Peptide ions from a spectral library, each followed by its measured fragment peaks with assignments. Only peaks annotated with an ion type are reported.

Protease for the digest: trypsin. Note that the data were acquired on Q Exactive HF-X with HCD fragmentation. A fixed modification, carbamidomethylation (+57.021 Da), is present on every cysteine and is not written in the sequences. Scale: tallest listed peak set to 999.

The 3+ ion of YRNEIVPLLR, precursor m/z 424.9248
136.077 35 immonium Y
175.121 170 y1
249.677 280 y4++
271.182 48 y2-NH3
282.134 116 b4++
288.207 71 y2
338.681 36 b5++
401.293 78 y3
434.221 32 b3
481.317 39 y4-NH3
498.346 999 y4
535.270 61 a4
563.263 529 b4
597.418 86 y5
676.350 491 b5
747.424 67 a6
775.421 62 b6
Confidence: 99%

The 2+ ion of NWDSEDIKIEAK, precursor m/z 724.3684
129.104 549 y1-H2O
130.088 120 y1-NH3
147.115 320 y1
159.094 199 immonium W
201.126 56 y2-NH3
218.153 320 y2
229.121 63 internal DI
273.138 999 a2
283.122 75 b2-H2O
284.106 182 b2-NH3
301.133 446 b2
329.186 95 y3-H2O
347.197 127 y3
399.134 68 b3-NH3
416.161 134 b3
447.142 60 internal DSED
460.283 147 y4
516.789 65 y9++
574.304 71 y10++
588.381 145 y5
658.830 68 y11-NH3++
667.344 125 y11++
701.466 124 y6
715.360 53 p-H2O++
715.851 171 p-NH3++
747.266 52 b6
945.538 92 y8
1032.570 285 y9
1129.592 69 y10-H2O
1147.599 618 y10
1230.581 59 b10
Confidence: 99%

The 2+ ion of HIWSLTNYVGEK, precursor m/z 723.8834
102.057 64 immonium E
110.073 466 immonium H
129.104 278 y1-H2O
130.088 61 y1-NH3
136.078 115 immonium Y
147.114 193 y1
223.158 999 a2
251.154 861 b2
333.182 120 y3
419.225 70 b3-H2O
432.250 75 y4
437.235 54 b3
595.313 59 y5
715.370 54 p-NH3++
810.412 89 y7
923.491 60 y8
1010.523 176 y9
1196.610 740 y10
1309.685 90 y11
Confidence: 99%

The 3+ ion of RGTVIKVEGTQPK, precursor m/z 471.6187
101.073 39 immonium Q
129.104 999 y1-H2O
130.088 52 y1-NH3
131.083 41 internal GT-CO
141.067 43 internal GT-H2O
147.115 145 y1
159.078 62 internal GT
201.126 59 internal TV
226.158 80 y2-H2O
229.119 81 internal VE
242.189 39 internal IK
244.169 318 y2
368.751 155 b7-H2O++
377.754 173 b7++
386.254 58 a4
414.252 305 b4
442.274 56 b8++
443.760 86 y8++
465.940 39 p-NH3+++
499.343 220 a5
527.337 579 b5
530.300 278 y5
638.410 46 b6-NH3
641.333 72 y6-H2O
655.435 238 b6
659.342 386 y6
758.414 248 y7
886.511 44 y8
Confidence: 99%